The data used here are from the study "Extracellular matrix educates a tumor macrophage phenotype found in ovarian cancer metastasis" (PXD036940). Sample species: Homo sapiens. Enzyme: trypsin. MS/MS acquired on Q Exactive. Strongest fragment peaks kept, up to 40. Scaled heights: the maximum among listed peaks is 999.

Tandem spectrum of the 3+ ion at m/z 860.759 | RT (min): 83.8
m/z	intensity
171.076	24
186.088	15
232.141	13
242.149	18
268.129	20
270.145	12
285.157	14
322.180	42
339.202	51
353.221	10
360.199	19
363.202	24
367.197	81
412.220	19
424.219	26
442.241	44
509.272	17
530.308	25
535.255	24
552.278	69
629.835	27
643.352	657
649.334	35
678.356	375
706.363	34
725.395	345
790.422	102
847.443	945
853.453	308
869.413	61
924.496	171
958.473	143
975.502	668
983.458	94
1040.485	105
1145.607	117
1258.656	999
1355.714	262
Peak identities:
m/z 171.076: internal P[Oxidation]G
m/z 186.088: b2
m/z 232.141: y2
m/z 242.149: internal LQ
m/z 268.129: internal P[Oxidation]GP
m/z 322.180: y6^2
m/z 360.199: y3
m/z 367.197: internal P[Oxidation]GPV
m/z 412.220: internal P[Oxidation]GLQ
m/z 424.219: internal P[Oxidation]GPVG
m/z 509.272: internal PP[Oxidation]GLQ
m/z 530.308: y5
m/z 535.255: b6-NH3
m/z 552.278: b6
m/z 629.835: y12^2
m/z 643.352: y6
m/z 678.356: y13^2
m/z 790.422: y7
m/z 847.443: y8
m/z 958.473: y9-NH3
m/z 975.502: y9
m/z 1145.607: y11
m/z 1258.656: y12
m/z 1355.714: y13
Top candidate: GQP[Oxidation]GPVGPQGYNGPP[Oxidation]GLQGFP[Oxidation]GLQGR, favoured, 65%
Neutral mass: 2579.255 Da